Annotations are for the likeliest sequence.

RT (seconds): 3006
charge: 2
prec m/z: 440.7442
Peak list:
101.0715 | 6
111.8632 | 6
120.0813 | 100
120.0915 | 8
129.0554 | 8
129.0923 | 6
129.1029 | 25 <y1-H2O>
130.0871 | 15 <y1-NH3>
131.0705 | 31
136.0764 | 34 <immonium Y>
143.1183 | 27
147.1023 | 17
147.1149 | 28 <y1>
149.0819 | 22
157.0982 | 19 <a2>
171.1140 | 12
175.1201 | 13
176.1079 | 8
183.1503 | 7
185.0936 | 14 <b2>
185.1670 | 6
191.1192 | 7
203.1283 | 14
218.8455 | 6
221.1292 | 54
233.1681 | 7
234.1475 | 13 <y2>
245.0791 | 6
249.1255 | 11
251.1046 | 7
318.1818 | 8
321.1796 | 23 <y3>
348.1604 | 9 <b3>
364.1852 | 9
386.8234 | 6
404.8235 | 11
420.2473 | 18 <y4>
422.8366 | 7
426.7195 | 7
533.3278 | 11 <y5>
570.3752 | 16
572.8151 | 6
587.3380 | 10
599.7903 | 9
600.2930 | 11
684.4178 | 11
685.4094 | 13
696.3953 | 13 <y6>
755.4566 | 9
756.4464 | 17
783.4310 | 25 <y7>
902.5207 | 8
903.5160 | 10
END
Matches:
* PSYIVSSK, near certain
Chemical formula: C40H65N9O13
Error: +4.2 ppm
Cleavages seen: 7 of 7
Species: Saccharomyces cerevisiae
Order not shown by the fragments: none

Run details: Sampled organism(s): Saccharomyces cerevisiae. The sample: material: mitochondria; genotype: fmp40 deletion; method: Orbitrap Exploris 480, DDA positive mode. Digest: trypsin. Tandem mass spectra were obtained by HCD.